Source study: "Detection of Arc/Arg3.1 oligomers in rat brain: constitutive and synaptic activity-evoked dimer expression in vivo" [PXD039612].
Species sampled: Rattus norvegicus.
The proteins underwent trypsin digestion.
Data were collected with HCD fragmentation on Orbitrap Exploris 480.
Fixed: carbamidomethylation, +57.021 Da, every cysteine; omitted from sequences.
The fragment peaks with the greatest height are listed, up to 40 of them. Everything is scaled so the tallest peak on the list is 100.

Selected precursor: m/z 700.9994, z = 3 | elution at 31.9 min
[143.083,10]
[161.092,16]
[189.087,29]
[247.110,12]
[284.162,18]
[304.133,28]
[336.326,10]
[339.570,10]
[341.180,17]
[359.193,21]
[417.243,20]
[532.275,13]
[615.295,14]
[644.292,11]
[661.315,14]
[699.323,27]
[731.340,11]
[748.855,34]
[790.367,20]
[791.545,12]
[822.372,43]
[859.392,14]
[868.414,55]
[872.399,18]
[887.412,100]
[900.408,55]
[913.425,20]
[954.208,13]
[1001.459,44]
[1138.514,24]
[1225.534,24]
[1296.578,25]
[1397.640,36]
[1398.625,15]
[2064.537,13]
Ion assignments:
m/z 417.243: y4
m/z 532.275: y5 +D
m/z 661.315: y6 +E
m/z 790.367: y7 +E
m/z 887.412: y8 +P
m/z 1001.459: y9 +N
m/z 1138.514: y10 +H
m/z 1225.534: y11 +S
m/z 1296.578: y12 +A
m/z 1397.640: y13 +T
m/z 699.323: y13²⁺
m/z 748.855: y14²⁺ +V
m/z 822.372: y15²⁺ +M(+15.99)
m/z 900.408: y17²⁺ +GV
m/z 189.087: b2 +ST
m/z 359.193: b4 +IG
m/z 644.292: y6-NH3
m/z 868.414: y17-CH4SO²⁺
m/z 284.162: b3-H2O
m/z 341.180: b4-H2O
m/z 161.092: a2
m/z 247.110: internal VM(+15.99)
m/z 304.133: internal GVM(+15.99)
Possible identities:
  STIGVM(+15.99)VTASHNPEEDNGVK (prob. 99%)
Modified residues: oxidation on M6 | Chemical formula: C86H141N25O34S | Calculated mass: 2099.9793 Da | Mass error: -1.4 ppm | Bonds covered: 15 of 19 | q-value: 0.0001 | Protein: Phosphoacetylglucosamine mutase (Pgm3, A6I1U8) | Residues: 55-74 | Order not shown by the fragments: S1-T2, N17-K20